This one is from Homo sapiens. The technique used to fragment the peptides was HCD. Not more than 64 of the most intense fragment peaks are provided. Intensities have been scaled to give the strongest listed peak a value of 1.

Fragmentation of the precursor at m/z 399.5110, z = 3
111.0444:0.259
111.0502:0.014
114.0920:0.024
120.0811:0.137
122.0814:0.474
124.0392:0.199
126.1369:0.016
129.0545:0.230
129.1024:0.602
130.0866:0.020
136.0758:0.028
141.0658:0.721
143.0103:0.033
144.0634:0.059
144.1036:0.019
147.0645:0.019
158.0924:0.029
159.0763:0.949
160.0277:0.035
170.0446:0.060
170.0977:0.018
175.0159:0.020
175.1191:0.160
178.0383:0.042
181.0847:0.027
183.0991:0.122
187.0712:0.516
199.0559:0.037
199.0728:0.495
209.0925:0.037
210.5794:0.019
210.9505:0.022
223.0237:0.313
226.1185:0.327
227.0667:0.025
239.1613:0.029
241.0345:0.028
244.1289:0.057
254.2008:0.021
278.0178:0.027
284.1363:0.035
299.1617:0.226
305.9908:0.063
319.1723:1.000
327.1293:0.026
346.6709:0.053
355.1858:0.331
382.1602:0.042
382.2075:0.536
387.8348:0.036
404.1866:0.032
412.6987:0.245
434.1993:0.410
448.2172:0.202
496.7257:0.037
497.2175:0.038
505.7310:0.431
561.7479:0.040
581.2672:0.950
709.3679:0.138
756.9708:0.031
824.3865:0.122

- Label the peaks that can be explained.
  175.12 y1 +R
319.17 y3 +GS
434.20 y4 +D
581.27 y5 +F
709.37 y6 +K
355.19 y6²⁺
824.39 y7 +D
412.70 y7²⁺
448.22 y8²⁺ +A
505.73 y9²⁺ +D
187.07 b2 +GE
158.09 y1-NH3
209.09 y4-NH3²⁺
346.67 y6-NH3²⁺
404.19 y7-NH3²⁺
496.73 y9-H2O²⁺
497.22 y9-NH3²⁺
159.08 a2
244.13 int. DK
120.08 imm. F

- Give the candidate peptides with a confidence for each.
  1. GEDADKFDGSR (prob. 99%)

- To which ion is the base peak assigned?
  The peak at m/z 319.1723 comes from y3, that is, the last 3 residues (GSR), charge 1+.